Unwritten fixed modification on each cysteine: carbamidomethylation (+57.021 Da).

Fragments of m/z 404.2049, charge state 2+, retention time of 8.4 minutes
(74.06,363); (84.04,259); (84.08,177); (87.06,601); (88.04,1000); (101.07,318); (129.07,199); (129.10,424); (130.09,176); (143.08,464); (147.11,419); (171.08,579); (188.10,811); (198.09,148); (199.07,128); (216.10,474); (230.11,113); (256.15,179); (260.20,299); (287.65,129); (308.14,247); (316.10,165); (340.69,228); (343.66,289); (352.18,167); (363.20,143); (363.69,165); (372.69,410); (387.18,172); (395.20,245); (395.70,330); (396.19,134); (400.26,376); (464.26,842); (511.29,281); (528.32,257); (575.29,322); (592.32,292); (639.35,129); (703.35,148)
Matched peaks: 147.11 y1 +K; 260.20 y2 +L; 464.26 y4 +GM(+15.99); 592.32 y5 +Q; 216.10 b2 +NT; 129.10 y1-H2O; 130.09 y1-NH3; 400.26 y4-CH4SO; 528.32 y5-CH4SO; 575.29 y5-NH3; 198.09 b2-H2O; 199.07 b2-NH3; 87.06 a1; 188.10 a2; 395.20 p-H2O²⁺; 395.70 p-NH3²⁺; 230.11 int(TQ); 74.06 imm T; 84.04 imm Q-NH3; 84.08 imm K-NH3; 101.07 imm Q
Best match: NTQGM(+15.99)LK
Chance of being right: 99%
Runners-up: none close
PTMs: oxidation on M5
Molecular formula: C32H58N10O12S
Bond coverage: 4 of 6
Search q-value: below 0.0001
Taxon: Mus musculus
Order taken from the database: N1-T2, G4-M5

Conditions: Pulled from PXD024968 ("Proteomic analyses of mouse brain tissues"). Sample origin: Mus musculus. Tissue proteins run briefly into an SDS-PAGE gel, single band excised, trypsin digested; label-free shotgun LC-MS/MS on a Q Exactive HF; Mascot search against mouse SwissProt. Protein cleavage by trypsin. The fragmentation method was HCD, and the measurements were made on Q Exactive HF.